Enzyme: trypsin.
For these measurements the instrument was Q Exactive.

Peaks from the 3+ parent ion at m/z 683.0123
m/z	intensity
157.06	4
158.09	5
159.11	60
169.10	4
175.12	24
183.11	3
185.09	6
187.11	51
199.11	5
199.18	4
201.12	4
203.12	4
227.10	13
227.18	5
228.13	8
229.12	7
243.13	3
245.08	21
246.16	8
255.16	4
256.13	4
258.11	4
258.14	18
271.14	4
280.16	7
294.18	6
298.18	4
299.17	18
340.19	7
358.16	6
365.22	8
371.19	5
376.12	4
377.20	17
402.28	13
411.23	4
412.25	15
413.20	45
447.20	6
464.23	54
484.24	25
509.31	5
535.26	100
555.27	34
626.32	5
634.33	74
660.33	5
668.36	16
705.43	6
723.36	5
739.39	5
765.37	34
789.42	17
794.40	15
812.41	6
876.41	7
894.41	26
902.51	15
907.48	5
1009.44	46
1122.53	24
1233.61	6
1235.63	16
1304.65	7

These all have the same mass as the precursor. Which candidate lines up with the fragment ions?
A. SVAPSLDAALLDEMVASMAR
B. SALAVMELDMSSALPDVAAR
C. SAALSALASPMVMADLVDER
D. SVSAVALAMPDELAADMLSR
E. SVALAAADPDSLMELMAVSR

A (SVAPSLDAALLDEMVASMAR). Matches among the b and y ions: 13 for A, 2 for B, 1 for C, 2 for D and 4 for E.

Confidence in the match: 0.99
Fragment annotation:
y1 +R 175.12
y2 +A 246.16
y3 +M 377.20
y4 +S 464.23
y5 +A 535.26
y6 +V 634.33
y7 +M 765.37
y8 +E 894.41
y9 +D 1009.44
y10 +L 1122.53
b2 +SV 187.11
b3 +A 258.14
b9 812.41
y1-NH3 158.09
y4-NH3 447.20
y8-H2O 876.41
b2-H2O 169.10
b8-H2O 723.36
b9-H2O 794.40
b10-H2O 907.48
a2 159.11
int SL-H2O 183.11
int PS 185.09
int LL-CO 199.18
int SL 201.12
int LL 227.18
int LD 229.12
int DE 245.08
int APS 256.13
int DAA 258.11
int PSL-H2O 280.16
int PSL 298.18
int LDE 358.16
int LDAA 371.19
int DEM 376.12
int PSLD 413.20
int PSLDA 484.24
int PSLDAA 555.27